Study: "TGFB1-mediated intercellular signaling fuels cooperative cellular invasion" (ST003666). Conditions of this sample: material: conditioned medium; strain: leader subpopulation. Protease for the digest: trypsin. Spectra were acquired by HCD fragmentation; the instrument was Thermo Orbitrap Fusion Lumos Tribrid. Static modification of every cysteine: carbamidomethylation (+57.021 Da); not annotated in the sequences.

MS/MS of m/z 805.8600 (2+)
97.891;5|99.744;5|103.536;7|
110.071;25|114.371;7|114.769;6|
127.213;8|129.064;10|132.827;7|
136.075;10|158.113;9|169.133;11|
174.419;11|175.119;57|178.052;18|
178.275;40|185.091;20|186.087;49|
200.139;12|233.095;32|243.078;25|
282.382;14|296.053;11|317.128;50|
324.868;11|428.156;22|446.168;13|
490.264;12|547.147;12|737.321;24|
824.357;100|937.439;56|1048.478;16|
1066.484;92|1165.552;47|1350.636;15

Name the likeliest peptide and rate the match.
EMGQVEISSCTVDR, probability 99%

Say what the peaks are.
y1 175.119 | int GQ 186.087 | a2 233.095 | b2-H2O 243.078 | int MGQ 317.128 | b4-H2O 428.156 | b4 446.168 | y4 490.264 | y6 737.321 | y7 824.357 | y8 937.439 | y9-H2O 1048.478 | y9 1066.484 | y10 1165.552 | y12 1350.636

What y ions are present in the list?
y1, y4, y6, y7, y8, y9, y10 and y12.

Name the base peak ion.
m/z 824.357 is y7: the last 7 residues (SSCTVDR), charge 1+.